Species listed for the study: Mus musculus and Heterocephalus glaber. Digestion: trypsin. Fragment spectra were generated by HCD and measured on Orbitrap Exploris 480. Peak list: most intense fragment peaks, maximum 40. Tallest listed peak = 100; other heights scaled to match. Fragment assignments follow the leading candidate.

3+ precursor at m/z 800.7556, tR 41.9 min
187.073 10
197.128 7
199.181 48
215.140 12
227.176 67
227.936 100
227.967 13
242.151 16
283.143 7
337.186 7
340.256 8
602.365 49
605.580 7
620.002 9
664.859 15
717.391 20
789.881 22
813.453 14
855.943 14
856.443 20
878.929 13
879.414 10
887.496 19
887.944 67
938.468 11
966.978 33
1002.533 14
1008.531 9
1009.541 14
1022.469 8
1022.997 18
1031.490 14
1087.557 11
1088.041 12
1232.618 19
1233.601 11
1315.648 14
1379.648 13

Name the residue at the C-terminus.
Lysine (K)

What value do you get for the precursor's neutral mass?
In daltons, 2399.245, from (m/z − 1.00728) × 3.

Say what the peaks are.
602.365 y5, 717.391 y6 +D, 887.496 y8 +AV, 1002.533 y9 +D, 1232.618 y11 +TE, 1379.648 y12 +M[Oxidation], 789.881 y14^2+ +AQ, 887.944 y16^2+ +PV, 938.468 y17^2+ +T, 966.978 y18^2+ +G, 1087.557 y20^2+ +LQ, 227.176 b2 +IL, 340.256 b3 +L, 1315.648 y12-64, 855.943 y16-64^2+, 878.929 y16-18^2+, 879.414 y16-17^2+, 199.181 a2, 187.073 int. DA, 197.128 int. PV, 242.151 int. LQ, 856.443 y16-64^2+ 13C

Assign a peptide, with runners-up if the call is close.
ILLQGTPVAQM[Oxidation]TEDAVDGERLK
Match confidence: near certain

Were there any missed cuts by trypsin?
missed=1; after R20.

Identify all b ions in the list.
b2 and b3.

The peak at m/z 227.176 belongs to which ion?
The ion at m/z 227.176 is b2, corresponding to the first 2 residues (IL), charge 1+.

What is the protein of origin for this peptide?
Complement C3 (C3, A0A0P6JDA4, Heterocephalus glaber), residues 986 to 1007 (other genes whose proteins hold it: 1).